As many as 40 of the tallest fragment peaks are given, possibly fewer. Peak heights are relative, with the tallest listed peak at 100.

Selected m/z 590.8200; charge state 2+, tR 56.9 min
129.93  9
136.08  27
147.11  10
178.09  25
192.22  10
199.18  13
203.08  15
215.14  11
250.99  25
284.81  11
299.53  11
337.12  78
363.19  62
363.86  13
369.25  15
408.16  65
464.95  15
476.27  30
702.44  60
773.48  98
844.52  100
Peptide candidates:
1. [+42.0106]-YMAAIILSEK: very high
Mods: acetylation on the N-terminus; Formula: C54H89N11O16S; Calculated monoisotopic mass: 1179.6209 Da; Error: +3.8 ppm; Bonds covered: 6 of 9; Organism: Homo sapiens; Precursor neutral mass: 1179.625 Da
Peak labels:
147.11 → y1+ +K
363.19 → y3+ +SE
476.27 → y4+ +L
702.44 → y6+ +II
773.48 → y7+ +A
844.52 → y8+ +A
337.12 → b2+ +[+42.0106]-YM
408.16 → b3+ +A
178.09 → a1+
203.08 → int. MA
369.25 → int. AAII
136.08 → imm(Y)

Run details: The sample derives from Homo sapiens. The digestion used trypsin. Fragmented by HCD.